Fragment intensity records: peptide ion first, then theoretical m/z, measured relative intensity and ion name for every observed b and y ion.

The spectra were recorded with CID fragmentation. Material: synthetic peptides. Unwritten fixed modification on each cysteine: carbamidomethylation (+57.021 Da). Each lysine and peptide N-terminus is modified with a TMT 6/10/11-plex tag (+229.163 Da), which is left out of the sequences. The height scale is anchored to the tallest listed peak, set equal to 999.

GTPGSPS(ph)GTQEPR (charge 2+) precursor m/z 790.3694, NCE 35
-----
272.172(150) <y2+>
287.192(20) <b1+>
344.175(20) <y6++>
388.239(100) <b2+>
401.214(40) <y3+>
485.292(20) <b3+>
529.273(30) <y4+>
542.314(20) <b4+>
548.227(10) <y10++>
629.346(130) <b5+>
630.321(40) <y5+>
647.277(110) <y12++>
687.342(200) <y6+>
726.398(999) <b6+>
854.340(40) <y7+>
893.397(20) <b7+>
951.393(40) <y8+>
1038.425(20) <y9+>
1095.447(40) <y10+>
1179.524(10) <b10+>
1192.499(70) <y11+>
1308.567(90) <b11+>
1405.620(50) <b12+>
-----

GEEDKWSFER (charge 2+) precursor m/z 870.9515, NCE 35
-----
287.192(10) <b1+>
416.234(100) <b2+>
451.230(20) <y3+>
509.284(30) <b5++>
538.262(40) <y4+>
541.303(290) <y6++>
545.277(120) <b3+>
598.817(90) <y7++>
602.324(40) <b6++>
645.840(60) <b7++>
660.304(999) <b4+>
663.338(120) <y8++>
719.374(80) <b8++>
724.341(90) <y5+>
727.859(30) <y9++>
783.896(270) <b9++>
1017.562(70) <b5+>
1081.599(949) <y6+>
1196.626(100) <y7+>
1203.641(50) <b6+>
1290.673(20) <b7+>
1325.669(60) <y8+>
1437.741(30) <b8+>
1454.711(10) <y9+>
1566.784(220) <b9+>
-----

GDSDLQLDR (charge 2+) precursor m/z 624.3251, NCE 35
-----
175.119(10) <y1+>
287.192(20) <b1+>
402.219(250) <b2+>
403.230(60) <y3+>
481.233(10) <y8++>
489.251(40) <b3+>
531.289(40) <y4+>
604.278(999) <b4+>
644.373(859) <y5+>
717.362(100) <b5+>
759.400(20) <y6+>
845.420(210) <b6+>
846.432(330) <y7+>
958.504(80) <b7+>
961.458(20) <y8+>
1073.531(460) <b8+>
-----

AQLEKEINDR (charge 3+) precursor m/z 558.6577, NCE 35
-----
175.119(80) <y1+>
290.146(10) <y2+>
301.207(20) <b1+>
429.266(30) <b2+>
502.290(70) <y6++>
514.829(70) <b5++>
517.273(50) <y4+>
542.350(20) <b3+>
579.350(120) <b6++>
623.354(30) <y8++>
635.892(90) <b7++>
671.393(40) <b4+>
687.383(30) <y9++>
692.914(100) <b8++>
750.427(999) <b9++>
-----

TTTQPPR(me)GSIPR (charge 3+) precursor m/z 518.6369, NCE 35
-----
175.119(70) <y1+>
272.172(50) <y2+>
331.218(50) <b1+>
350.217(20) <y6++>
385.256(30) <y3+>
398.743(10) <y7++>
432.266(280) <b2+>
447.269(150) <y8++>
472.288(100) <y4+>
511.299(50) <y9++>
513.301(110) <b7++>
529.309(270) <y5+>
533.313(100) <b3+>
541.811(30) <b8++>
561.823(90) <y10++>
585.327(170) <b9++>
612.346(210) <y11++>
641.869(689) <b10++>
661.372(390) <b4+>
690.396(260) <b11++>
699.426(999) <y6+>
855.477(20) <b6+>
-----

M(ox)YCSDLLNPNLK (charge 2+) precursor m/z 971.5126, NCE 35
-----
376.276(222) <y1+>
700.456(999) <y4+>
701.882(111) <y10++>
902.359(333) <b5+>
1015.443(111) <b6+>
1040.667(555) <y7+>
1128.527(222) <b7+>
1242.725(555) <y9+>
1565.819(111) <y11+>
1566.749(222) <b11+>
-----

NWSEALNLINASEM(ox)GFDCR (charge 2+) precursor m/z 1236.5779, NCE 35
-----
530.292(166) <b2+>
617.324(250) <b3+>
654.266(83) <y5+>
746.367(749) <b4+>
801.302(83) <y6+>
817.404(500) <b5+>
930.488(666) <b6+>
1017.376(250) <y8+>
1044.531(583) <b7+>
1088.414(333) <y9+>
1157.615(999) <b8+>
1202.457(500) <y10+>
1270.699(583) <b9+>
1315.541(250) <y11+>
1384.742(250) <b10+>
1428.625(83) <y12+>
1455.779(333) <b11+>
1542.667(583) <y13+>
1655.752(166) <y14+>
1671.854(166) <b13+>
1726.789(166) <y15+>
-----